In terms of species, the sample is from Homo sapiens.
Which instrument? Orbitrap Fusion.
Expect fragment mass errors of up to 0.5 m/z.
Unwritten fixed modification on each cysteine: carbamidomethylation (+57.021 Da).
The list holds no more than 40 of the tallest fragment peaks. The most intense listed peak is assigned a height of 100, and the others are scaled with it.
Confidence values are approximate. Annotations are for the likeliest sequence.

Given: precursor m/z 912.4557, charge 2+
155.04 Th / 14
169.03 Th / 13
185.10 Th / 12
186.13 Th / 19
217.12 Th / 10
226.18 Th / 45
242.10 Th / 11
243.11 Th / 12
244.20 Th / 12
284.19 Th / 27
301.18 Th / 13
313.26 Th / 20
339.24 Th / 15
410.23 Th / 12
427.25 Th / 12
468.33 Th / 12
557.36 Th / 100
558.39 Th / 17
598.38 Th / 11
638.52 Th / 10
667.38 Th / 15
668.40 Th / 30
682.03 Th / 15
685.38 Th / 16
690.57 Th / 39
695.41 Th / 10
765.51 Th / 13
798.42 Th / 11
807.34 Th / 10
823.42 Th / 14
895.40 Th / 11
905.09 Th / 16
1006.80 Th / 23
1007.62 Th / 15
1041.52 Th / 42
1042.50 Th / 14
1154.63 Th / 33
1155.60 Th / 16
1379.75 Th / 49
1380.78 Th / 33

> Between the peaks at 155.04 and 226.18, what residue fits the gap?
The residue mass of alanine (A) is 71.04, which matches the gap of 71.14.

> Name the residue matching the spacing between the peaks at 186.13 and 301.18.
The two peaks differ by 115.05; this matches aspartate (D), residue mass 115.03.

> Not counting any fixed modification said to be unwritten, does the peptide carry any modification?
Yes, it bears a heavy SILAC label on K17.

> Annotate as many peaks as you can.
155.04 → y1
169.03 → b2-NH3
186.13 → b2
226.18 → y2
284.19 → b3-NH3
301.18 → b3
313.26 → y3
427.25 → b5-H2O
557.36 → y5
558.39 → y5 M+1
667.38 → y6-H2O
668.40 → y6-NH3
685.38 → y6
690.57 → y12^2
798.42 → y7
895.40 → b9-NH3
1041.52 → y9
1042.50 → y9 M+1
1154.63 → y10
1155.60 → y10 M+1
1379.75 → y12
1380.78 → y12 M+1

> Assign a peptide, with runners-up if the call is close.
{"GQDGSPQIENIQPFSAK[Label:13C(6)15N(2)]": "very high, 99%"}